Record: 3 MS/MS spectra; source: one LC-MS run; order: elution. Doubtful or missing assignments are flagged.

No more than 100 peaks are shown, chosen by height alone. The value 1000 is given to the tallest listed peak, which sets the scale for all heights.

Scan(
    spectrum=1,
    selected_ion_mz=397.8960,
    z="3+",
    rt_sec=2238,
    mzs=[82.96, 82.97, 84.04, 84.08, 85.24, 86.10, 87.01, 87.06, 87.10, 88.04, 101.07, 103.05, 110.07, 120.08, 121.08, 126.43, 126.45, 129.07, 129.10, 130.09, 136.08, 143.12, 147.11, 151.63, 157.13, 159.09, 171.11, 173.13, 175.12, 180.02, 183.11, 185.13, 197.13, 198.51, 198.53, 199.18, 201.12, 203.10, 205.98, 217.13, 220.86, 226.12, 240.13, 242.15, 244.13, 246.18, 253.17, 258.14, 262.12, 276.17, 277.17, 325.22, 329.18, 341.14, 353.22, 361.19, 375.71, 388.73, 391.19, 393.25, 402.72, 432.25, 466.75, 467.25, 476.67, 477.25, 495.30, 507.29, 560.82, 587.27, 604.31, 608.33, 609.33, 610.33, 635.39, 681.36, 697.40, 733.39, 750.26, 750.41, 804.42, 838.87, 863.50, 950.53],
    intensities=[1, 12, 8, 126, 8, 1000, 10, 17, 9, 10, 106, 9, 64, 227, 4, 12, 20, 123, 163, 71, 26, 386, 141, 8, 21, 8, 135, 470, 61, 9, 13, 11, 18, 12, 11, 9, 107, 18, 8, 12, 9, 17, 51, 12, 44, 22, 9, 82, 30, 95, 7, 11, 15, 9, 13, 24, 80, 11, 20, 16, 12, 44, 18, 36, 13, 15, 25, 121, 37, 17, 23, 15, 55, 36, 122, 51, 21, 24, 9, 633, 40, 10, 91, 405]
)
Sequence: AGISLN[+0.9840]KNFVK
Chance of being right: 99%
Lower-ranked matches: none
Elemental formula: C54H90N14O16
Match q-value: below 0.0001
Ions assigned: 84.08 [Imm-K-NH3], 86.10 [Imm-L/I], 87.06 [Imm-N], 87.10 [Imm-L/I iso1], 101.07 [a2], 120.08 [Imm-F], 121.08 [Imm-F iso1], 129.07 [b2], 129.10 [y1-H2O], 130.09 [y1-NH3], 143.12 [internal GI-CO], 147.11 [y1], 171.11 [internal GI], 173.13 [internal IS-CO], 183.11 [internal IS-H2O], 197.13 [y3(2+)], 201.12 [internal IS], 240.13 [internal GIS-H2O], 242.15 [b3], 244.13 [internal N[+0.9840]K], 246.18 [y2], 258.14 [internal GIS], 262.12 [internal NF], 329.18 [b4], 361.19 [internal NFV], 375.71 [y6(2+)], 393.25 [y3], 432.25 [y7(2+)], 467.25 [y8-NH3(2+)], 507.29 [y4], 560.82 [y10(2+)], 635.39 [y5], 733.39 [y6-NH3], 750.41 [y6], 863.50 [y7], 950.53 [y8]

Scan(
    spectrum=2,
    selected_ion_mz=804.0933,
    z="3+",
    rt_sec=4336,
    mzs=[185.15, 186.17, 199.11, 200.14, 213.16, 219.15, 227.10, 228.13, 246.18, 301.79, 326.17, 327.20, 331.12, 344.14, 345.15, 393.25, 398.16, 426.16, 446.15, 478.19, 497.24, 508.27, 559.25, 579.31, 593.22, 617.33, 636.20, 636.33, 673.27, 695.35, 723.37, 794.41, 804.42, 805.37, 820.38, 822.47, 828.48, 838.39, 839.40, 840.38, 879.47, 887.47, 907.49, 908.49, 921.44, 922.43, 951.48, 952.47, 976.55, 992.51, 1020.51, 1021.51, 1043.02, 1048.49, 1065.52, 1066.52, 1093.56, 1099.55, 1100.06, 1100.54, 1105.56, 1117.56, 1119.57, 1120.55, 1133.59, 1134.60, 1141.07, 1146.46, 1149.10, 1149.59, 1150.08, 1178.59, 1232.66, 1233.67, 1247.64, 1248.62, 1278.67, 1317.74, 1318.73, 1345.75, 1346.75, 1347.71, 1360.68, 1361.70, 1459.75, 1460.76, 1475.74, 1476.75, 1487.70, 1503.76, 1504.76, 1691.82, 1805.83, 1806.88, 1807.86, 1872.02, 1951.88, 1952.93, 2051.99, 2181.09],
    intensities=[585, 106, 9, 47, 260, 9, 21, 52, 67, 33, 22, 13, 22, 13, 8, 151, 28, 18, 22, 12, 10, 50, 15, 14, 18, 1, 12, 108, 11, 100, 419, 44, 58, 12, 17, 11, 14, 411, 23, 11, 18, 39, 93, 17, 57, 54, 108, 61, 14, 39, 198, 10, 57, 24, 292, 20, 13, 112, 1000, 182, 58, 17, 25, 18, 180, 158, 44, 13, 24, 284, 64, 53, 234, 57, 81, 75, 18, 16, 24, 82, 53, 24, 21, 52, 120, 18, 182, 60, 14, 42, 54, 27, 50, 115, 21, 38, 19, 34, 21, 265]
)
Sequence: IVND[-18.0106]DVLRPEVLNLDSGADFVK
Chance of being right: 45%
Lower-ranked matches: IVNDD[-18.0106]VLRPEVLNLDSGADFVK, 45%
Ions assigned (top candidate): 199.11 [internal PE-CO], 200.14 [internal LN-CO], 213.16 [b2], 227.10 [internal PE], 228.13 [internal LN], 246.18 [y2], 326.17 [internal PEV], 327.20 [b3], 331.12 [internal DSGA], 393.25 [y3], 426.16 [internal VND[-18.0106]D], 508.27 [y4], 579.31 [y5], 636.33 [y6], 695.35 [y13-NH3(2+)], 723.37 [y7], 820.38 [y8-H2O], 838.39 [y8], 839.40 [y8 iso1], 907.49 [b8], 908.49 [b8 iso1], 951.48 [y9], 1048.49 [y10-NH3], 1065.52 [y10], 1066.52 [y10 iso1], 1099.55 [y20(2+)], 1133.59 [b10], 1149.10 [y21(2+)], 1178.59 [y11], 1232.66 [b11], 1233.67 [b11 iso1], 1345.75 [b12], 1346.75 [b12 iso1], 1503.76 [y14], 1504.76 [y14 iso1], 1872.02 [y17], 2181.09 [y20-NH3]

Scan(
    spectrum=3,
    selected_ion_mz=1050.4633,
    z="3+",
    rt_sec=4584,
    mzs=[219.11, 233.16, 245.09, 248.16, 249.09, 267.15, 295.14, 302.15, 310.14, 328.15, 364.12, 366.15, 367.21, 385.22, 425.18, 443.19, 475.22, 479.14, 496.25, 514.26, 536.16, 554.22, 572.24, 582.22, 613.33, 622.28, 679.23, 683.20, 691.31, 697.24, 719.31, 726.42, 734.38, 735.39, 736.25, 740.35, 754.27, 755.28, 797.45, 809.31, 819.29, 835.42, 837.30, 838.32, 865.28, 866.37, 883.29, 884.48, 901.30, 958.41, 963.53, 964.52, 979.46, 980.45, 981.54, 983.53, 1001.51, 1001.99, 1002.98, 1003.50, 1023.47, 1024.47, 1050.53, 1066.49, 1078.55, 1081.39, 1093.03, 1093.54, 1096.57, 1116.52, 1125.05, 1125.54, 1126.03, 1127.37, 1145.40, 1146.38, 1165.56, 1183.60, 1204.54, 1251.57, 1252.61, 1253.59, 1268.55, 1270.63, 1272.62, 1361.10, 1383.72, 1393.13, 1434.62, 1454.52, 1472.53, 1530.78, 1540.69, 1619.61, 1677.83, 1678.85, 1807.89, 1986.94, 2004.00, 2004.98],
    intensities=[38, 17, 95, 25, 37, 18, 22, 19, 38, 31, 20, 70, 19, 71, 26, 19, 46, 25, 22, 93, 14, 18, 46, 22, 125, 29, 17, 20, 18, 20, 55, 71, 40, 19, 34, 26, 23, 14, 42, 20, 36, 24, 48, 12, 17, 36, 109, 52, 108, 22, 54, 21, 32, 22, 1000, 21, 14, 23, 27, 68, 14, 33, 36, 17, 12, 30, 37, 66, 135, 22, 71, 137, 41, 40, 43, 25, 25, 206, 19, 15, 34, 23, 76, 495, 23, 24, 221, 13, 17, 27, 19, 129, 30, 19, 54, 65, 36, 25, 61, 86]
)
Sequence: AFM[+15.9949]TDDGM[+31.9898]PMPTEFFLSSDPSAIVEHTK
Chance of being right: 50%
Lower-ranked matches: AFM[+15.9949]TDDGMPM[+31.9898]PTEFFLSSDPSAIVEHTK, 35%
Ions assigned (top candidate): 219.11 [b2], 248.16 [y2], 249.09 [internal M[+15.9949]T], 267.15 [internal FF-CO], 295.14 [internal FF], 302.15 [b3-CH4SO], 310.14 [internal PTE-H2O], 328.15 [internal PTE], 364.12 [internal M[+15.9949]TD], 366.15 [b3], 367.21 [y3-H2O], 385.22 [y3], 475.22 [internal PTEF], 479.14 [internal M[+15.9949]TDD], 496.25 [y4-H2O], 514.26 [y4], 582.22 [b5], 613.33 [y5], 679.23 [b6-H2O], 697.24 [b6], 726.42 [y6], 736.25 [b7-H2O], 754.27 [b7], 797.45 [y7], 884.48 [y8], 963.53 [y9-H2O], 964.52 [y9-NH3], 981.54 [y9], 1002.98 [y18(2+)], 1078.55 [y10-H2O], 1096.57 [y10], 1127.37 [b10-H2O], 1145.40 [b10], 1165.56 [y11-H2O], 1183.60 [y11], 1252.61 [y12-H2O], 1253.59 [y12-NH3], 1270.63 [y12], 1383.72 [y13], 1454.52 [b13-H2O], 1472.53 [b13], 1530.78 [y14], 1619.61 [b14], 1677.83 [y15], 1678.85 [y15 iso1], 1986.94 [y18-H2O], 2004.98 [y18]

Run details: In terms of species, the sample is from Sordaria macrospora. Recorded for this sample: strain: R19027 (wild type); genotype: wild type; genome: PRJNA391581; material: mycelium; time: 7 days; medium: BMM liquid medium; method: trypsin digestion, pH 8. Digestion protease: trypsin.